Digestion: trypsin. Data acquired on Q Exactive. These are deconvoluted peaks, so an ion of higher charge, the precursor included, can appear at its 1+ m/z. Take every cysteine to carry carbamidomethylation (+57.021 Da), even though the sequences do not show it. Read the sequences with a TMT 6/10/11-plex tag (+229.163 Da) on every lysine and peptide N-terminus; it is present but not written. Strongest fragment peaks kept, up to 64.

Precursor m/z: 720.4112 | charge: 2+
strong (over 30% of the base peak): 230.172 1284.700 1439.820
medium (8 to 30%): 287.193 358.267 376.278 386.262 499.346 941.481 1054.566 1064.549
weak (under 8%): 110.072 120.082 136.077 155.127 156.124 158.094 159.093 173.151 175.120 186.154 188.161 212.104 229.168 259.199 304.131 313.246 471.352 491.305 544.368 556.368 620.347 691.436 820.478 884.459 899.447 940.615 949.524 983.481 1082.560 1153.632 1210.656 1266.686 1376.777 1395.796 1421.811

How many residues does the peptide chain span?
9 residues.

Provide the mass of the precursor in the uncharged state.
1438.808 Da = 2 × (m/z − 1.00728).

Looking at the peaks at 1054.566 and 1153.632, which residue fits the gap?
For a gap of 99.066, the match is valine (V), with residue mass 99.068.

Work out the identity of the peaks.
376.278 [y_1], 491.305 [y_2], 620.347 [y_3], 884.459 [y_5], 941.481 [y_6], 1054.566 [y_7], 1153.632 [y_8], 287.193 [b_1], 386.262 [b_2], 499.346 [b_3], 556.368 [b_4], 820.478 [b_6], 949.524 [b_7], 1064.549 [b_8], 259.199 [a_1], 358.267 [a_2], 471.352 [a_3], 1439.820 [precursor], 136.077 [Imm-Y], 230.172 [whole tag]

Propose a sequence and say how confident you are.
GVLGYTEDK, very strong

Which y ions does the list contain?
y1, y2, y3, y5, y6, y7 and y8.